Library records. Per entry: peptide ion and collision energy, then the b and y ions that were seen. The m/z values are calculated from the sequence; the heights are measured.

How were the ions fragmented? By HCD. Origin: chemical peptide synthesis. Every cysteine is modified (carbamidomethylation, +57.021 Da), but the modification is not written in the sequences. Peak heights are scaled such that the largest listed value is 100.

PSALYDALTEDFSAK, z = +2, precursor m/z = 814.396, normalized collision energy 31
147.113,"16.27" "y1"
185.092,"28.22" "b2"
218.150,"9.26" "y2"
256.129,"100.00" "b3"
305.182,"18.91" "y3"
369.213,"48.80" "b4"
452.250,"28.27" "y4"
532.277,"9.67" "b5"
567.277,"18.96" "y5"
647.304,"11.17" "b6"
696.320,"12.90" "y6"
718.341,"6.38" "b7"
797.368,"30.88" "y7"
831.425,"5.46" "b8"
910.452,"21.69" "y8"
981.489,"28.47" "y9"
1061.515,"3.23" "b10"
1096.516,"42.85" "y10"
1259.579,"47.63" "y11"
1372.663,"13.72" "y12"
1443.700,"8.98" "y13"
1530.732,"8.13" "y14"

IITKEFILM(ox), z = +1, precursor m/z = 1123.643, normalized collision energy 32
227.175,"23.27" "b2"
279.137,"21.15" "y2"
328.223,"19.69" "b3"
585.361,"68.41" "b5"
732.429,"100.00" "b6"
845.513,"79.83" "b7"
897.475,"15.00" "y7"
958.597,"18.60" "b8"

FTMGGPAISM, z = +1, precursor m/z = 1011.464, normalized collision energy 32
237.090,"37.28" "y2"
249.123,"14.29" "b2"
350.174,"34.35" "y3"
437.185,"15.53" "b4"
494.207,"23.10" "b5"
518.264,"100.00" "y5"
575.286,"19.75" "y6"
662.297,"76.32" "b7"
775.381,"31.45" "b8"

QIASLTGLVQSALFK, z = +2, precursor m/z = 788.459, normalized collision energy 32
147.113,"11.99" "y1"
242.150,"50.73" "b2"
294.181,"31.05" "y2"
313.187,"26.17" "b3"
400.219,"19.80" "b4"
407.265,"16.24" "y3"
478.302,"10.94" "y4"
513.303,"3.82" "b5"
532.311,"3.22" "y10++"
565.334,"28.78" "y5"
614.351,"2.50" "b6"
671.372,"2.51" "b7"
693.393,"35.64" "y6"
784.456,"2.60" "b8"
792.461,"44.65" "y7"
883.525,"2.91" "b9"
905.545,"16.54" "y8"
962.567,"78.96" "y9"
1063.615,"100.00" "y10"
1176.699,"24.10" "y11"
1263.731,"37.60" "y12"
1334.768,"77.54" "y13"
1447.852,"2.01" "y14"

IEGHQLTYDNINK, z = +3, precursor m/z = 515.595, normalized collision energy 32
147.113,"31.62" "y1"
219.111,"2.01" "b4++"
243.134,"33.28" "b2"
261.156,"100.00" "y2"
283.140,"21.53" "b5++"
339.682,"4.36" "b6++"
374.240,"19.48" "y3"
383.690,"6.46" "y6++"
390.206,"8.71" "b7++"
437.214,"21.66" "b4"
488.283,"57.23" "y4"
529.251,"7.87" "b9++"
554.785,"2.46" "y9++"
565.273,"70.70" "b5"
586.273,"11.24" "b10++"
603.310,"78.52" "y5"
623.315,"36.33" "y10++"
642.815,"10.26" "b11++"
651.826,"46.09" "y11++"
678.357,"23.60" "b6"
716.347,"99.66" "y12++"
766.373,"94.43" "y6"
779.405,"17.66" "b7"
867.421,"89.84" "y7"
942.468,"2.02" "b8"
980.505,"55.42" "y8"
1057.495,"5.16" "b9"
1108.563,"37.38" "y9"
1171.538,"16.17" "b10"

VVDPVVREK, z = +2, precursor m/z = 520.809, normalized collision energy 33
147.113,"5.93" "y1"
199.144,"16.87" "b2"
314.171,"10.24" "b3"
315.700,"0.62" "y5++"
364.227,"40.21" "y6++"
411.224,"1.09" "b4"
421.740,"12.30" "y7++"
432.257,"4.18" "y3"
471.274,"3.11" "y8++"
531.325,"12.76" "y4"
630.393,"10.33" "y5"
727.446,"100.00" "y6"
842.473,"42.63" "y7"
894.504,"2.45" "b8"
941.541,"5.78" "y8"

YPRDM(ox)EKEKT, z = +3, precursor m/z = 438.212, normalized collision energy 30
120.066,"19.91" "y1"
248.160,"9.77" "y2"
253.153,"1.19" "y4++"
261.123,"0.87" "b2"
266.629,"2.22" "b4++"
340.147,"1.41" "b5++"
377.203,"4.90" "y3"
391.192,"4.57" "y6++"
404.668,"1.13" "b6++"
468.716,"3.02" "b7++"
505.298,"3.73" "y4"
526.756,"7.59" "y8++"
532.251,"8.87" "b4"
533.237,"8.71" "b8++"
575.282,"100.00" "y9++"
597.285,"13.56" "b9++"
634.341,"2.36" "y5"
808.329,"3.17" "b6"
936.424,"1.58" "b7"
1065.467,"2.28" "b8"

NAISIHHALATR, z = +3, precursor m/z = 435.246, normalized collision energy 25
175.119,"2.12" "y1"
186.087,"32.52" "b2"
230.648,"0.23" "y4++"
266.166,"0.29" "y5++"
276.167,"1.01" "y2"
299.171,"12.59" "b3"
334.696,"9.04" "y6++"
347.204,"4.63" "y3"
386.203,"1.00" "b4"
387.206,"0.77" "b7++"
403.225,"36.74" "y7++"
422.725,"0.82" "b8++"
459.767,"11.49" "y8++"
460.288,"4.47" "y4"
479.267,"0.19" "b9++"
503.283,"100.00" "y9++"
514.785,"0.08" "b10++"
531.325,"10.75" "y5"
559.825,"93.85" "y10++"
565.309,"2.24" "b11++"
595.344,"16.78" "y11++"
636.346,"0.32" "b6"
668.384,"12.44" "y6"
805.443,"3.03" "y7"
918.527,"0.33" "y8"
1005.559,"0.33" "y9"

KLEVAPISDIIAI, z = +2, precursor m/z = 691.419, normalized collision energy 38
132.102,"28.61" "y1"
203.139,"36.52" "y2"
242.186,"3.74" "b2"
316.223,"2.94" "y3"
319.697,"16.26" "b6++"
371.229,"6.63" "b3"
376.239,"4.15" "b7++"
419.755,"3.50" "b8++"
470.297,"13.05" "b4"
541.334,"59.13" "b5"
638.387,"9.56" "b6"
751.471,"13.45" "b7"
838.503,"6.37" "b8"
953.530,"100.00" "b9"
1066.614,"36.01" "b10"

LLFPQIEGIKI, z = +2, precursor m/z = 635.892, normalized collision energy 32
132.102,"6.41" "y1"
227.175,"80.91" "b2"
260.197,"18.37" "y2"
374.244,"3.65" "b3"
430.302,"6.78" "y4"
449.274,"40.26" "y8++"
522.808,"28.27" "y9++"
559.345,"9.81" "y5"
672.429,"11.51" "y6"
800.488,"12.10" "y7"
897.540,"100.00" "y8"
1044.609,"42.70" "y9"
1157.693,"4.17" "y10"

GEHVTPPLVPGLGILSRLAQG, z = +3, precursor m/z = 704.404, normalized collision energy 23
187.071,"7.62" "b2"
204.098,"18.42" "y2"
275.135,"6.73" "y3"
311.153,"0.44" "b6++"
324.130,"2.06" "b3"
359.680,"4.46" "b7++"
372.722,"0.66" "y7++"
388.219,"2.56" "y4"
416.222,"4.61" "b8++"
423.199,"5.31" "b4"
429.264,"0.69" "y8++"
465.756,"13.49" "b9++"
514.282,"1.79" "b10++"
514.317,"0.58" "y10++"
524.246,"19.69" "b5"
542.793,"5.15" "b11++"
544.320,"8.31" "y5"
591.354,"100.00" "y12++"
599.335,"9.92" "b12++"
621.299,"1.50" "b6"
627.846,"11.80" "b13++"
631.352,"19.01" "y6"
640.888,"3.53" "y13++"
684.388,"8.88" "b14++"
740.930,"5.78" "b15++"
744.436,"21.85" "y7"
784.446,"3.12" "b16++"
794.483,"2.20" "y16++"
831.436,"17.79" "b8"
857.520,"6.54" "y8"
862.496,"7.99" "b17++"
914.542,"22.35" "y9"
919.038,"13.10" "b18++"
930.504,"76.81" "b9"
954.557,"36.50" "b19++"
1027.626,"1.58" "y10"
1084.579,"2.39" "b11"
1084.647,"1.35" "y11"
1181.700,"14.93" "y12"
1197.663,"1.39" "b12"
1254.684,"2.82" "b13"
1367.768,"0.54" "b14"

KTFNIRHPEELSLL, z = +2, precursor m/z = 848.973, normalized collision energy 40
132.102,"39.50" "y1"
230.150,"20.34" "b2"
245.186,"34.65" "y2"
449.256,"16.11" "b7++"
497.783,"9.43" "b8++"
562.304,"80.15" "b9++"
604.345,"21.28" "b5"
626.825,"100.00" "b10++"
660.867,"11.43" "y11++"
683.367,"23.64" "b11++"
726.883,"13.82" "b12++"
734.401,"11.02" "y12++"
760.446,"78.28" "b6"
897.505,"63.95" "b7"
1123.601,"21.02" "b9"
1252.643,"25.06" "b10"